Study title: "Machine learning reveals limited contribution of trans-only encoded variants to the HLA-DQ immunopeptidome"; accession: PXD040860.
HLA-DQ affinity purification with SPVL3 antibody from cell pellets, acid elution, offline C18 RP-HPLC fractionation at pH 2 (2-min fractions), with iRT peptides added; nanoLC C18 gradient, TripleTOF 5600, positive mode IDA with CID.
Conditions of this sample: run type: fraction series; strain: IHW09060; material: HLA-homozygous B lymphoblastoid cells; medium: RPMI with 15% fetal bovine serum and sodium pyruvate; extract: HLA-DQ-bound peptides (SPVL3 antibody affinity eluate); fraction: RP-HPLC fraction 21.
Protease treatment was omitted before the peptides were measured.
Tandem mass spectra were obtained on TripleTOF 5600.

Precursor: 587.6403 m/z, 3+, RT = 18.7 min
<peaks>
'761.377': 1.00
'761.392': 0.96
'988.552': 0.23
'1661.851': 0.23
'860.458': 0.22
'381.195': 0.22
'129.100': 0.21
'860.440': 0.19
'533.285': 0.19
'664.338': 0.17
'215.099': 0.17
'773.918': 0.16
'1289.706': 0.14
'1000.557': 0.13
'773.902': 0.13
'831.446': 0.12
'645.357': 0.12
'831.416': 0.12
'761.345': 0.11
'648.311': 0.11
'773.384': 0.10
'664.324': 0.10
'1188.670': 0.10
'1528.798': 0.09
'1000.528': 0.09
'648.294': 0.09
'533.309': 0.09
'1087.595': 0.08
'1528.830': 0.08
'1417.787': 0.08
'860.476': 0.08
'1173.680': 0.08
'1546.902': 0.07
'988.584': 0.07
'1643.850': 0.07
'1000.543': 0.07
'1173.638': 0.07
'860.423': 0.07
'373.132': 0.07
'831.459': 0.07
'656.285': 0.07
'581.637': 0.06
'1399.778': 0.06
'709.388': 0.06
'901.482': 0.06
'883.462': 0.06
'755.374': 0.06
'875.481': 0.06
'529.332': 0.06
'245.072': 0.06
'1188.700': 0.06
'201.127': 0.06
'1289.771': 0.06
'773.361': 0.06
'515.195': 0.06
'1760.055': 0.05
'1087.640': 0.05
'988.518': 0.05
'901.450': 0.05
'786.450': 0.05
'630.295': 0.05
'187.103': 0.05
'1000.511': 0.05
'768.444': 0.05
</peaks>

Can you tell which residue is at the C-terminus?
Leucine or isoleucine, symbol L/I.

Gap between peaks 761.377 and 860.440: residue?
The step is 99.063; valine (V) has residue mass 99.068 and matches it.

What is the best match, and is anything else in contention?
1) VDEQTTVKVPMMNRL (secure)

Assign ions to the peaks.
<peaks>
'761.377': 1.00 y6
'761.392': 0.96 ?
'988.552': 0.23 y8
'1661.851': 0.23 y14
'860.458': 0.22 ?
'381.195': 0.22 y6++
'129.100': 0.21 ?
'860.440': 0.19 y7
'533.285': 0.19 y4
'664.338': 0.17 ?
'215.099': 0.17 b2
'773.918': 0.16 ?
'1289.706': 0.14 y11
'1000.557': 0.13 ?
'773.902': 0.13 y13++
'831.446': 0.12 ?
'645.357': 0.12 y11++
'831.416': 0.12 y14++
'761.345': 0.11 ?
'648.311': 0.11 ?
'773.384': 0.10 ?
'664.324': 0.10 y5
'1188.670': 0.10 y10
'1528.798': 0.09 y13-H2O
'1000.528': 0.09 b9
'648.294': 0.09 ?
'533.309': 0.09 ?
'1087.595': 0.08 y9
'1528.830': 0.08 ?
'1417.787': 0.08 y12
'860.476': 0.08 ?
'1173.680': 0.08 ?
'1546.902': 0.07 ?
'988.584': 0.07 ?
'1643.850': 0.07 y14-H2O
'1000.543': 0.07 ?
'1173.638': 0.07 ?
'860.423': 0.07 ?
'373.132': 0.07 internal DEQ
'831.459': 0.07 ?
'656.285': 0.07 b6-H2O
'581.637': 0.06 parent-H2O+++
'1399.778': 0.06 y12-H2O
'709.388': 0.06 y12++
'901.482': 0.06 ?
'883.462': 0.06 b8-H2O
'755.374': 0.06 b7-H2O
'875.481': 0.06 ?
'529.332': 0.06 ?
'245.072': 0.06 internal DE
'1188.700': 0.06 ?
'201.127': 0.06 internal TV
'1289.771': 0.06 ?
'773.361': 0.06 b7
'515.195': 0.06 ?
'1760.055': 0.05 ?
'1087.640': 0.05 ?
'988.518': 0.05 ?
'901.450': 0.05 b8
'786.450': 0.05 ?
'630.295': 0.05 ?
'187.103': 0.05 a2
'1000.511': 0.05 ?
'768.444': 0.05 ?
</peaks>

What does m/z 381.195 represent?
What appears at m/z 381.195 is y6++, namely the last 6 residues (PMMNRL), charge 2+.

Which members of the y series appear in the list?
y4, y5, y6, y7, y8, y9, y10, y11, y12, y13 and y14.

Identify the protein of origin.
Alpha-1-antiproteinase (SERPINA1, P34955, Bos taurus), residues 232 to 246.